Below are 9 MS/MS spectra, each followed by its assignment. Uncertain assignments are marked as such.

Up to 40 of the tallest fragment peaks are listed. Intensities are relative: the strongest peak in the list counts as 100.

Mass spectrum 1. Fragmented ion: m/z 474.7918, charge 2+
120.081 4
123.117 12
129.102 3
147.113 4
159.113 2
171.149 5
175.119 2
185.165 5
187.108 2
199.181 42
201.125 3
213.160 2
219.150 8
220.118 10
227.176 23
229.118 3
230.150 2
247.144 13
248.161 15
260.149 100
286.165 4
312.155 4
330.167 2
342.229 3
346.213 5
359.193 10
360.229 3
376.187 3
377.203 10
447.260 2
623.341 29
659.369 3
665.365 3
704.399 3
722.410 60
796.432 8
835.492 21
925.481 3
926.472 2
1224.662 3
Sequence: ILVFVETK - probable
Monoisotopic mass: 947.5692 Da
Cleavages seen: 6 of 7
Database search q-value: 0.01
Assigned peaks:
120.08  immonium F
129.10  y1-H2O
147.11  y1
185.17  internal LV-CO
199.18  a2
201.13  internal VE-CO
213.16  internal LV
219.15  internal VF-CO
227.18  b2
229.12  internal VE
230.15  y2-H2O
247.14  internal VF
248.16  y2
312.16  internal VET-H2O
330.17  internal VET
346.21  internal VFV
359.19  y3-H2O
360.23  internal LVF
376.19  internal FVE
377.20  y3
623.34  y5
704.40  y6-H2O
722.41  y6
835.49  y7

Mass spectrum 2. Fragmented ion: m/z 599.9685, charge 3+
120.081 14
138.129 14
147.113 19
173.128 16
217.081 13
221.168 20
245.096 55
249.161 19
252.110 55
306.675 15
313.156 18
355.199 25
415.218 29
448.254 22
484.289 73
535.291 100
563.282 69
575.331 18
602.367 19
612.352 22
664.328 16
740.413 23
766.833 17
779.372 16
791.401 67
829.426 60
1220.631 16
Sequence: DRLVQQDNPDEDLLK - favoured
Assigned peaks:
147.11  y1
306.68  b5^2
415.22  y7^2
484.29  b4
612.35  b5
740.41  b6
829.43  y7

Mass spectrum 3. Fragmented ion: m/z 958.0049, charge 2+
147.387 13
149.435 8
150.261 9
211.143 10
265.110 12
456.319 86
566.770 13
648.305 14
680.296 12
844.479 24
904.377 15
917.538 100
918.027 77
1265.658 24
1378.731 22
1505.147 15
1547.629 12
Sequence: unassigned

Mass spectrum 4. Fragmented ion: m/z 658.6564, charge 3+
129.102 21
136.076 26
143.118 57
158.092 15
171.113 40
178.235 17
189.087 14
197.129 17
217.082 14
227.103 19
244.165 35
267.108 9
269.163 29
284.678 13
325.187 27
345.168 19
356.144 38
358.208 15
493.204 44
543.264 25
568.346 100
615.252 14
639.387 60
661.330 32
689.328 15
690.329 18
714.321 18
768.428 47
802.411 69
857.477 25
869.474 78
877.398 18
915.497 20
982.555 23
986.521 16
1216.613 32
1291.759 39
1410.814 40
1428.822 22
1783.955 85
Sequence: NAYHEVYKQEQMALHL - favoured
Assigned peaks:
136.08  immonium Y
158.09  a2
269.16  y2
615.25  b5
714.32  b6
877.40  b7

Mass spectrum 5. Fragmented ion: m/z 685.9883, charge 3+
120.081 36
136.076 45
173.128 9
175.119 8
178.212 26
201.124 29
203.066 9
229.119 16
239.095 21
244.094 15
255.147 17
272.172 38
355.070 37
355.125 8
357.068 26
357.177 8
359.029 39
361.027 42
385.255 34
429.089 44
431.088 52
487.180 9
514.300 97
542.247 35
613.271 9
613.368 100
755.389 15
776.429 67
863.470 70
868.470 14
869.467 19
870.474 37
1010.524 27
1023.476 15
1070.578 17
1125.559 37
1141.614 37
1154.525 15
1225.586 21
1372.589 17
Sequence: unknown

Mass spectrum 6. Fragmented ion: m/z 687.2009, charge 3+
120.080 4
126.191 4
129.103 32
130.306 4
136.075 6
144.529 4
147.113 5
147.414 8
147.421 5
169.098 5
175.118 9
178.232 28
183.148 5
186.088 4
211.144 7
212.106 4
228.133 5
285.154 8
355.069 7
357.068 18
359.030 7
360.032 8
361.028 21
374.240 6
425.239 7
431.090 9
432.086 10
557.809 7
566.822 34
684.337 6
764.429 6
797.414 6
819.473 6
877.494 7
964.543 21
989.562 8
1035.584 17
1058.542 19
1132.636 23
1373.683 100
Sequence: not identified

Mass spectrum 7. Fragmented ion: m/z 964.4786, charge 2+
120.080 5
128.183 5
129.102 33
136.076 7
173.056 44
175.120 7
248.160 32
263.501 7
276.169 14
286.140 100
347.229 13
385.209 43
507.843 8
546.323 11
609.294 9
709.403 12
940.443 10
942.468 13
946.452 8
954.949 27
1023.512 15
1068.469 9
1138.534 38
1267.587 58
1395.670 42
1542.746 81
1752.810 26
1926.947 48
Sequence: no reliable match

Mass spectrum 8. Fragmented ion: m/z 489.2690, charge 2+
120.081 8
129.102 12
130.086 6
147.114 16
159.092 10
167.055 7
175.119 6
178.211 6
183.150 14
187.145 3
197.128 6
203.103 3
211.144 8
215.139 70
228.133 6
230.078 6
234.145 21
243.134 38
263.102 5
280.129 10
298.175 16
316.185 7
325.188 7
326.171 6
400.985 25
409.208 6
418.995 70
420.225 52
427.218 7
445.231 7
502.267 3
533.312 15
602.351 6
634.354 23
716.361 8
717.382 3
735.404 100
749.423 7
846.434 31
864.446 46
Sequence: LETTIWSK - secure
Monoisotopic mass: 976.5229 Da
Cleavages seen: 7 of 7
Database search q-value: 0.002
From protein: Uncharacterized protein LOC113499215 (LOC113499215, A0A7E5W5A5)
Position in protein: 195-202
Assigned peaks:
129.10  y1-H2O
130.09  y1-NH3
147.11  y1
159.09  immonium W
203.10  internal TT
215.14  a2
234.15  y2
243.13  b2
316.19  a3
326.17  b3-H2O
420.23  y3
427.22  b4-H2O
445.23  b4
502.27  internal TTIW
533.31  y4
634.35  y5
735.40  y6
846.43  y7-H2O
864.45  y7

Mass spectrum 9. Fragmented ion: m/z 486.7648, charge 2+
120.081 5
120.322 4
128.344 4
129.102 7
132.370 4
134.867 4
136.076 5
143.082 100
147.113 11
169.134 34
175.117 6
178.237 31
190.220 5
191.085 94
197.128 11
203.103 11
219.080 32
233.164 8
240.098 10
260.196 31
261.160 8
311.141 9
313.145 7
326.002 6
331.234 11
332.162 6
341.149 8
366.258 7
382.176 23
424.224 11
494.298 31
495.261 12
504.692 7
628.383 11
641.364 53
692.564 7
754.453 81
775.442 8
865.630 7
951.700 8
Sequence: no reliable match

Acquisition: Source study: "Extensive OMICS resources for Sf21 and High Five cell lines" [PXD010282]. Species in the dataset: Spodoptera frugiperda and Trichoplusia ni. Protease for the digest: trypsin. Processing: isotope clusters collapsed and converted to charge 1; other peaks left as measured.